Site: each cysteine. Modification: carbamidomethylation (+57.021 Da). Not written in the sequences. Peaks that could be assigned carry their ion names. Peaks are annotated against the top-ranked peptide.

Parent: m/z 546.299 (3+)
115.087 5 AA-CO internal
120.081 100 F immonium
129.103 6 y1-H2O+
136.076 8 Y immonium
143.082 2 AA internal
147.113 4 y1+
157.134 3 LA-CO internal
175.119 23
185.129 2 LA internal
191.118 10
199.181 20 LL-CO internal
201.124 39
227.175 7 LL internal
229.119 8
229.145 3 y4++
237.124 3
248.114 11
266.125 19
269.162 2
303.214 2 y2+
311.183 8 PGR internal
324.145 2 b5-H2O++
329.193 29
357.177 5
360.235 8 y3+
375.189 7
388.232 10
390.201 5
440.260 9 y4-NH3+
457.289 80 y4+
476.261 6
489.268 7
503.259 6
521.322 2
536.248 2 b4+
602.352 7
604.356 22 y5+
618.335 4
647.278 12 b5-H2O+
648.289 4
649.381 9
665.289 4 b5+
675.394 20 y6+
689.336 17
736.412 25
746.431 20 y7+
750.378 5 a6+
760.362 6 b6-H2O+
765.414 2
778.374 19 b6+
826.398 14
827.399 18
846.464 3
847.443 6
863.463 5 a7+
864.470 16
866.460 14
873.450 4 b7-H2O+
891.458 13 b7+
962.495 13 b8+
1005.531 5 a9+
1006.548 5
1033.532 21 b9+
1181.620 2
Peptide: ESYRELLAAFPGRK
Reliability: 0.99
PTMs: none
Formula: C74H117N21O21
Calculated mass: 1635.8733 Da
Bond coverage: 10 of 13
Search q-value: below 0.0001
Measured neutral mass: 1635.875 Da
Order not fixed by the main ion series: E1-R4

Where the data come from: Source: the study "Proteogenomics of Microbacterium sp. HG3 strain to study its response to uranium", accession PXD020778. Sample: Microbacterium sp. The sample: strain: HG3. The proteins had been digested by trypsin. The spectra were recorded on Q Exactive HF.